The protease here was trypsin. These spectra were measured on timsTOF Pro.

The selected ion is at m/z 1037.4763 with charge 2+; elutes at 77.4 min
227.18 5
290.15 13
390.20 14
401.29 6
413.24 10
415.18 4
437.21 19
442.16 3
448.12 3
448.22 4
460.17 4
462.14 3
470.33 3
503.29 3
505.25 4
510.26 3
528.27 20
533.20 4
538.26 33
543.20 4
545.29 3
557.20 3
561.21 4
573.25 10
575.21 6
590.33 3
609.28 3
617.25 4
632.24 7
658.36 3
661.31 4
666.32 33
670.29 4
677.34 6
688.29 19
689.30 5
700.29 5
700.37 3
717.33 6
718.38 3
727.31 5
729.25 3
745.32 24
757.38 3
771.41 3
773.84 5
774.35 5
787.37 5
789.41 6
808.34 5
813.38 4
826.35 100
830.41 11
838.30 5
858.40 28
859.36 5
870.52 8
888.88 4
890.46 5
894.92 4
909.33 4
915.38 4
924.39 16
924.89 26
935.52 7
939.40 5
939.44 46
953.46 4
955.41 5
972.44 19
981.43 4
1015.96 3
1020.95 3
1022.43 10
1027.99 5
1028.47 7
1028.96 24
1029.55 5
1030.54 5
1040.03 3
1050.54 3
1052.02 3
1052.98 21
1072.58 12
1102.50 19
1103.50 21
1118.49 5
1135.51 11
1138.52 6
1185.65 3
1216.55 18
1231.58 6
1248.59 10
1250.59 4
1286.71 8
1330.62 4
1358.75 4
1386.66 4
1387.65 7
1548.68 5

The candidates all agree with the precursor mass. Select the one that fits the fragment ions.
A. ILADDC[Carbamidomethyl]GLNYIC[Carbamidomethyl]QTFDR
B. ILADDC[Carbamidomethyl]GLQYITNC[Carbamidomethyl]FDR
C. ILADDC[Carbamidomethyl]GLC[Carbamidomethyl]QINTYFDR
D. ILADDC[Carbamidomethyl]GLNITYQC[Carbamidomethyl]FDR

Selected: A, ILADDC[Carbamidomethyl]GLNYIC[Carbamidomethyl]QTFDR. b and y ions that find a matching peak: 21 for A, 13 for B, 13 for C and 15 for D.

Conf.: 99%
Explained peaks: y2+ (290.15); y3+ (437.21); y4+ (538.26); y5+ (666.32); y6+ (826.35); y7+ (939.44); y8+ (1102.50); y9+ (1216.55); y11+ (1386.66); y12++ (773.84); y14++ (888.88); y15++ (924.39); b2+ (227.18); b4+ (413.24); b5+ (528.27); b6+ (688.29); b7+ (745.32); b8+ (858.40); b9+ (972.44); b10+ (1135.51); b11+ (1248.59); y6-H2O+ (808.34); y15-H2O++ (915.38); b5-H2O+ (510.26); b6-H2O+ (670.29); b7-H2O+ (727.31); b9-NH3+ (955.41); b10-NH3+ (1118.49); b11-NH3+ (1231.58); a7+ (717.33); a8+ (830.41); parent-H2O++ (1028.47); parent-NH3++ (1028.96); int LADD (415.18); int DDC[Carbamidomethyl]G (448.12); int GLNY (448.22); y15++ M+1 (924.89); y8+ M+1 (1103.50)